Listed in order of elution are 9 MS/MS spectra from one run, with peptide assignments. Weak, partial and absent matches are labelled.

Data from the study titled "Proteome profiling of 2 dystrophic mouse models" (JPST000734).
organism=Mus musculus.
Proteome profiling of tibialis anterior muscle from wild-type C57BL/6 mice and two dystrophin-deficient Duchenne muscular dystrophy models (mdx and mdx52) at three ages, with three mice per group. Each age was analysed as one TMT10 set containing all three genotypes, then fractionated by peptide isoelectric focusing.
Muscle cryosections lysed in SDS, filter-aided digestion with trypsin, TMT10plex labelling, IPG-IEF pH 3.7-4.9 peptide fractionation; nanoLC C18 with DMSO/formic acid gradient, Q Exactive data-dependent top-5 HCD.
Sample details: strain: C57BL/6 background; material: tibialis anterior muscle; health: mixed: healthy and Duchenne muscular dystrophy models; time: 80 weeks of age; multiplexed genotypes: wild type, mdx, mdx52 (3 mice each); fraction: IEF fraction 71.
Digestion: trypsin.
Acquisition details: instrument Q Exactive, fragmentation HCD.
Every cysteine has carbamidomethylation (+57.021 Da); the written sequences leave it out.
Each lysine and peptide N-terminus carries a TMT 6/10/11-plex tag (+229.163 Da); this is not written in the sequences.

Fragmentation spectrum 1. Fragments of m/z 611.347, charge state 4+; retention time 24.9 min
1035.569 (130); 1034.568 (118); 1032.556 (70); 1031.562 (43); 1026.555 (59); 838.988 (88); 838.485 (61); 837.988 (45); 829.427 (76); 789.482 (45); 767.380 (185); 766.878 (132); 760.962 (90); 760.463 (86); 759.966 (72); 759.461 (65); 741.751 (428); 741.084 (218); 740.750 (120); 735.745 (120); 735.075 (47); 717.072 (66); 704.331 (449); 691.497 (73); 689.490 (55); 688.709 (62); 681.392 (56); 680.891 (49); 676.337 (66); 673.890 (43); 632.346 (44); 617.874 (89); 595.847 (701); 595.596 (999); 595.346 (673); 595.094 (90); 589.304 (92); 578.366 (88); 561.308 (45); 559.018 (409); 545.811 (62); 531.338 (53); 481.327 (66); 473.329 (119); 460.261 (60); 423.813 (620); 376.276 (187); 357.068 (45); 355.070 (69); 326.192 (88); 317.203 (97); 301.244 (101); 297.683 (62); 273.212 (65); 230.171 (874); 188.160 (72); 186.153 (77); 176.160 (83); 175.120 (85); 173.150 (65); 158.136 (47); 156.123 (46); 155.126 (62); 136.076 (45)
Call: SE(me)EDM(ox)KGSEDLKK (prob. 0.80); or SEE(me)DM(ox)KGSEDLKK (prob. 0.10)
Peak identities (first sequence): 230.17 = cleaved tag, 317.20 = b1, 376.28 = y1, 423.81 = y3(2+), 460.26 = b2, 481.33 = y4(2+), 531.34 = y8(3+), 561.31 = a3, 589.30 = b3, 595.35 = precursor-CH4SO(4+), 595.60 = precursor-CH4SO(4+)+i, 595.85 = precursor-CH4SO(4+)+2i, 617.87 = y7(2+), 676.34 = a4, 704.33 = b4

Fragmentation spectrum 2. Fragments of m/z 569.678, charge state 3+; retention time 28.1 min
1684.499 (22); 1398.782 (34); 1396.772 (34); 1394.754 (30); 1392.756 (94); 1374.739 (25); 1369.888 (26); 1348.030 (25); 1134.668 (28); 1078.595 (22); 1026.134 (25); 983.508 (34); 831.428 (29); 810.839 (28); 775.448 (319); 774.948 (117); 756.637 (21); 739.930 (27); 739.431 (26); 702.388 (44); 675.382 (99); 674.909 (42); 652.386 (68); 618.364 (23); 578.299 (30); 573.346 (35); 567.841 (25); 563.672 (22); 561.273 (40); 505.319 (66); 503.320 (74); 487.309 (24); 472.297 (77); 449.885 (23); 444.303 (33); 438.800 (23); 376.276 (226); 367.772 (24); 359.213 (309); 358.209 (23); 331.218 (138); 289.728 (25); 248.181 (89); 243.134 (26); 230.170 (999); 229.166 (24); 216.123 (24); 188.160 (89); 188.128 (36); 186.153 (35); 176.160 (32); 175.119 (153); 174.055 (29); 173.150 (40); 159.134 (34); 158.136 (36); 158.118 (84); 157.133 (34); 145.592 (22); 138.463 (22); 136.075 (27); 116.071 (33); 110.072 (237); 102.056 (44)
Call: ELTEEE(me)KK (prob. 0.90)
Peak identities: 102.06 = E immonium, 230.17 = cleaved tag, 331.22 = a1, 359.21 = b1, 376.28 = y1, 438.80 = y3(2+), 444.30 = a2, 472.30 = b2, 503.32 = y4(2+), 563.67 = precursor-H2O(3+), 567.84 = y5(2+), 573.35 = b3, 618.36 = y6(2+), 674.91 = y7(2+), 702.39 = b4, 831.43 = b5, 1134.67 = y5

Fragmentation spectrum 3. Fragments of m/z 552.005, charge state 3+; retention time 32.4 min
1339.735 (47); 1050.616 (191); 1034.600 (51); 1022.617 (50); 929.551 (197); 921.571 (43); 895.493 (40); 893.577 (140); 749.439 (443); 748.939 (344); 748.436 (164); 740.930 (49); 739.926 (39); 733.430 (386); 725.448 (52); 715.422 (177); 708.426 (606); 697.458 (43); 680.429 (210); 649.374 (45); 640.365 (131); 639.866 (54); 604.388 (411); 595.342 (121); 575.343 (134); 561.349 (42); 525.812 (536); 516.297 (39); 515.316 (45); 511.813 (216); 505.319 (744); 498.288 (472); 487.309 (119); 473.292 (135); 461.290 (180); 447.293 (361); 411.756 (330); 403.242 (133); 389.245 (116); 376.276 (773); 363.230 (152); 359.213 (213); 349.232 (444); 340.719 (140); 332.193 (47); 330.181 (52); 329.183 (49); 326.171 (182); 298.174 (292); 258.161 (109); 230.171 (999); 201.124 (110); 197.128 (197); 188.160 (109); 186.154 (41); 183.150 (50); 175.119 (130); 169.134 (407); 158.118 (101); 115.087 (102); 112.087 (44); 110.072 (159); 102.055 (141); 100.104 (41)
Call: ERPLPVEVEK (prob. 0.99)
Peak identities: 102.06 = E immonium, 112.09 = R-NH3 immonium, 169.13 = PV-CO internal, 197.13 = PV internal, 230.17 = cleaved tag, 258.16 = b2(2+), 298.17 = b3-NH3(2+), 326.17 = PVE internal, 359.21 = b1, 363.23 = b4(2+), 376.28 = y1, 403.24 = b5-NH3(2+), 411.76 = b5(2+), 461.29 = b6(2+), 487.31 = y2-H2O, 498.29 = b2-NH3, 505.32 = y2, 515.32 = b2, 525.81 = b7(2+), 561.35 = y8-H2O(2+), 575.34 = b8(2+), 595.34 = b3-NH3, 604.39 = y3, 639.87 = b9(2+), 697.46 = a4, 708.43 = b4-NH3, 715.42 = y4-H2O, 725.45 = b4, 733.43 = y4, 893.58 = a6, 921.57 = b6, 929.55 = y6, 1022.62 = a7, 1050.62 = b7

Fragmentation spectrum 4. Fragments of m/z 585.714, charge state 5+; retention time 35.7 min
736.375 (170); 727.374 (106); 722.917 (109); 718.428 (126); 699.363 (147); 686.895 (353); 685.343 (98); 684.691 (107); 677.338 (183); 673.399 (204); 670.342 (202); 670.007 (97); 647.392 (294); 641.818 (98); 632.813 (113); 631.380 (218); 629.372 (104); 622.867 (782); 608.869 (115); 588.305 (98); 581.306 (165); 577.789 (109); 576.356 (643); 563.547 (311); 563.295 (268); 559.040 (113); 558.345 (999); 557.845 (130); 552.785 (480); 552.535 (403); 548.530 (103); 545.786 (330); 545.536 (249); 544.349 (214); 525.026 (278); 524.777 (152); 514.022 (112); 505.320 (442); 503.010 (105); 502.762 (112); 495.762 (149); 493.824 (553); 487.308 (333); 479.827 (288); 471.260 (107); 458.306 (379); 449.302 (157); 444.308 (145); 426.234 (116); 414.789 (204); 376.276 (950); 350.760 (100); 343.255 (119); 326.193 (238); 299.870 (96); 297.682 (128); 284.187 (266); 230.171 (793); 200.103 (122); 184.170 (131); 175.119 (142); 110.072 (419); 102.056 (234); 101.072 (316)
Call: no reliable match

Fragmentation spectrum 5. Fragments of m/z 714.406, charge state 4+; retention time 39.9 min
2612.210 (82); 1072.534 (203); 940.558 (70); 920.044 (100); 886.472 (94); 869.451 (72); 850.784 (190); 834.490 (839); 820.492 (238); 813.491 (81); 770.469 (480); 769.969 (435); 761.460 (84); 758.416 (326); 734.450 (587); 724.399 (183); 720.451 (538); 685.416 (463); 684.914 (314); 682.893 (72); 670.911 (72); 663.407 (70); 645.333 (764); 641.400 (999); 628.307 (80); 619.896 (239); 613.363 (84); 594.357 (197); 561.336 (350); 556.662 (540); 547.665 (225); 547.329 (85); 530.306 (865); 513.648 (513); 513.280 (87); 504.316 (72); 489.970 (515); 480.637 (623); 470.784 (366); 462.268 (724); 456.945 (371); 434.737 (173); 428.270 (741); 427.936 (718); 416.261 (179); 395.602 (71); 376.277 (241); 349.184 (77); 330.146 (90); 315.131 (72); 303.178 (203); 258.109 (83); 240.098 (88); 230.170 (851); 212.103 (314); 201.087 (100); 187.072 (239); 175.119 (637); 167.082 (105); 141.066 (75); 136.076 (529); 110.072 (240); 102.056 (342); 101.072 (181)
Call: KKHADTVAELGEQIDNLQR with an M+2 precursor (prob. 0.90)
Peak identities: 101.07 = Q immonium, 102.06 = E immonium, 110.07 = H immonium, 175.12 = y1, 230.17 = cleaved tag, 303.18 = y2, 315.13 = GEQ internal, 416.26 = y3, 434.74 = y7-H2O(2+), 513.28 = y4-NH3, 530.31 = y4, 556.66 = b9(3+), 594.36 = b10(3+), 613.36 = b11(3+), 628.31 = y5-NH3, 645.33 = y5, 758.42 = y6, 761.46 = b8-NH3(2+), 769.97 = b8(2+), 770.47 = b8(2+)+i, 834.49 = b9(2+), 869.45 = y7-NH3, 886.47 = y7, 1072.53 = y9

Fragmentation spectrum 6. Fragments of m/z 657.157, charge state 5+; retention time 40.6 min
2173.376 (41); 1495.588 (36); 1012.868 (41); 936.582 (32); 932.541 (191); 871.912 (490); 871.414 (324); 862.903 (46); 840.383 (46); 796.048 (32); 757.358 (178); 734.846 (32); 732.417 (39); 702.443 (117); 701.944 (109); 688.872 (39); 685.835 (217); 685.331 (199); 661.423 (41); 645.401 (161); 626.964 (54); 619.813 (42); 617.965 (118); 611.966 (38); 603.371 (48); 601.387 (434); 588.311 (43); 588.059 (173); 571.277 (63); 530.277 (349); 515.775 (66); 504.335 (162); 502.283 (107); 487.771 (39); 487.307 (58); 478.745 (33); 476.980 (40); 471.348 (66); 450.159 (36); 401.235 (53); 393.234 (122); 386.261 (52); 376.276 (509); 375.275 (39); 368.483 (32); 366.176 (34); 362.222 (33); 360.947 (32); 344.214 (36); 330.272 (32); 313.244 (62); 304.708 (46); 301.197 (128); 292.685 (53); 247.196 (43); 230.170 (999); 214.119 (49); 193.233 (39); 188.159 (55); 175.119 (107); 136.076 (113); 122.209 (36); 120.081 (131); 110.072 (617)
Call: NGEPGERGDLDSGLDHLKPSFPQK with an M+1 precursor (prob. 0.99)
Peak identities: 110.07 = H immonium, 120.08 = F immonium, 230.17 = cleaved tag, 292.69 = y3-NH3(2+), 301.20 = y3(2+), 344.21 = b1, 366.18 = LDH internal, 376.28 = y1, 401.24 = b2, 471.35 = LK internal, 487.31 = y2-NH3, 502.28 = a3, 504.34 = y2, 530.28 = b3, 571.28 = b9(2+), 601.39 = y3, 626.96 = b16(3+), 645.40 = y7(2+), 685.33 = b11(2+), 685.84 = b11(2+)+i, 701.94 = y8(2+), 702.44 = y8(2+)+i, 757.36 = b13(2+), 862.90 = b15-NH3(2+), 871.41 = b15(2+), 871.91 = b15(2+)+i, 932.54 = y6

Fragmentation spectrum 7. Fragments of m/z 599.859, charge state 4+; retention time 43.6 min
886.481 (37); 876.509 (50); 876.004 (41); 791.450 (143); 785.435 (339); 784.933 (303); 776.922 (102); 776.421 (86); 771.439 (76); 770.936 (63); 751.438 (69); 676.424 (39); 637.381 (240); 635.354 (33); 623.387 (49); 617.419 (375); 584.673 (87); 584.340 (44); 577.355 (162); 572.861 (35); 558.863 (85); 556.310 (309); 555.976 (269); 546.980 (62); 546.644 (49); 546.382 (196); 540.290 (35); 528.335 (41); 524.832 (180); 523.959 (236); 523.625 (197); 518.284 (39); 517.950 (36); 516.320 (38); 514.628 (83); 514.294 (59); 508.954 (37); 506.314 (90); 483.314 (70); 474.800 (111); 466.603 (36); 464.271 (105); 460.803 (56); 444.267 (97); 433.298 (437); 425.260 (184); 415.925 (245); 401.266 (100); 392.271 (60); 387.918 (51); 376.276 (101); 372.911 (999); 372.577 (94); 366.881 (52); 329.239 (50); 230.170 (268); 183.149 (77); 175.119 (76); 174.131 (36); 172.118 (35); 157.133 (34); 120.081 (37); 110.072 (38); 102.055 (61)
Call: ERIEEIRLEGNPIALGK with an M+1 precursor (prob. 0.99)
Peak identities: 102.06 = E immonium, 230.17 = cleaved tag, 376.28 = y1, 433.30 = y2, 466.60 = b9(3+), 523.63 = b11(3+), 523.96 = b11(3+)+i, 546.38 = y3, 555.98 = b12(3+), 556.31 = b12(3+)+i, 617.42 = y4, 776.42 = b11-NH3(2+), 776.92 = b11-NH3(2+)+i, 784.93 = b11(2+), 785.44 = b11(2+)+i, 876.00 = y14-NH3(2+), 876.51 = y14-NH3(2+)+i, 886.48 = b5

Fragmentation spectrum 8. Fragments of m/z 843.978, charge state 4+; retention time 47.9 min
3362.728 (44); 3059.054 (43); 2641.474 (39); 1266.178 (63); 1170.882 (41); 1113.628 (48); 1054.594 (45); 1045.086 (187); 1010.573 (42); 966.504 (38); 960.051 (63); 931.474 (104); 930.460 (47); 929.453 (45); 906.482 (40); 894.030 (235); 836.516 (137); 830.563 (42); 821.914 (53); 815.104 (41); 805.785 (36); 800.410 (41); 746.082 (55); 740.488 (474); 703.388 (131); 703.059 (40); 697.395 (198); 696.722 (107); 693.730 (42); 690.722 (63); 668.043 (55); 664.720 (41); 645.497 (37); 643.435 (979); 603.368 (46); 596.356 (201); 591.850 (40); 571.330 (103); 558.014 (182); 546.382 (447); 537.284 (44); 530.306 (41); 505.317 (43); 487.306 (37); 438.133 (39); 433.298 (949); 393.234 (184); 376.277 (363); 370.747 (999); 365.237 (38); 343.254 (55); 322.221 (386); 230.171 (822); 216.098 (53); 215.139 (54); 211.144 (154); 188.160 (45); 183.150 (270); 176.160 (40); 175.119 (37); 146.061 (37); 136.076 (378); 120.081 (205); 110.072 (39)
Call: LKEIEKQDDMTSFYNTPPLGK with an M+2 precursor (prob. 0.90)
Peak identities: 120.08 = F immonium, 136.08 = Y immonium, 183.15 = PL-CO internal, 211.14 = PL internal, 216.10 = NT internal, 230.17 = cleaved tag, 322.22 = y4(2+), 343.25 = b1, 370.75 = y5(2+), 376.28 = y1, 433.30 = y2, 487.31 = KE internal, 546.38 = y3, 558.01 = b8(3+), 596.36 = b9(3+), 643.44 = y4, 740.49 = y5, 836.52 = b8(2+), 894.03 = b9(2+), 1045.09 = b12-NH3(2+)

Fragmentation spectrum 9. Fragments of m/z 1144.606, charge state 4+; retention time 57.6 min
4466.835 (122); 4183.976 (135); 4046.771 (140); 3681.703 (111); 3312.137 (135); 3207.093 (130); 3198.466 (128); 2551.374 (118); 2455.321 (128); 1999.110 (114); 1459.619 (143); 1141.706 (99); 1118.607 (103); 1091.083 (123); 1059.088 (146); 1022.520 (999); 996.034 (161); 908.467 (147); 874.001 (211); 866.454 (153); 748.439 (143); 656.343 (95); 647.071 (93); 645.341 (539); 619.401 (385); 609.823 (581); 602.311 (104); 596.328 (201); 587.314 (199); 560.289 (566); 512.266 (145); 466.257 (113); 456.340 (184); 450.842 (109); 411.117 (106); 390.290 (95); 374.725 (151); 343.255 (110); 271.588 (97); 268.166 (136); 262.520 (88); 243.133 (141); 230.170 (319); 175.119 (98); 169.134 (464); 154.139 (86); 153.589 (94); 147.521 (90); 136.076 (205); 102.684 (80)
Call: LLYECNPVAYIIEQAGGM(ox)ATTGTQPVLDVKPESIHQR with an M+2 precursor (prob. 0.85); or none of these (prob. 0.15)
Peak identities: 136.08 = Y immonium, 175.12 = y1, 230.17 = cleaved tag, 268.17 = PVA internal, 343.26 = b1, 456.34 = b2, 619.40 = b3, 748.44 = b4, 866.45 = y7, 874.00 = y13(2+), 908.47 = b5, 1022.52 = b6, 1059.09 = y17-NH3(2+)